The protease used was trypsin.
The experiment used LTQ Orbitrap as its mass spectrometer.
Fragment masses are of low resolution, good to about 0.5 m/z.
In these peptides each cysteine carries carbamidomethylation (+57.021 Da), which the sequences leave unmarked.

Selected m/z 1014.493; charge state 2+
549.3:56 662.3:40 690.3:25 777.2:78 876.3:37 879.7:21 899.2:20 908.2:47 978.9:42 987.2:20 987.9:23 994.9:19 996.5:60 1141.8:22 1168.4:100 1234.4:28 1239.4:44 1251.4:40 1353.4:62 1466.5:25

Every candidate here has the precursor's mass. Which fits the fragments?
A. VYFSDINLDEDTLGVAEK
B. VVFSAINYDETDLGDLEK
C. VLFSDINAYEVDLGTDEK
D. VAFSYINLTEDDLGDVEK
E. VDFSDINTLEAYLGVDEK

(C)
Number of matched b and y ions: 0 for A, 1 for B, 10 for C, 1 for D and 0 for E.

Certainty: almost certain, 99%
Ion assignments: y6 662.3, y7 777.2, y8 876.3, y10 1168.4, y11 1239.4, y12 1353.4, y13 1466.5, y16++ 908.2, b11 1251.4, y16-H2O++ 899.2, b11-NH3 1234.4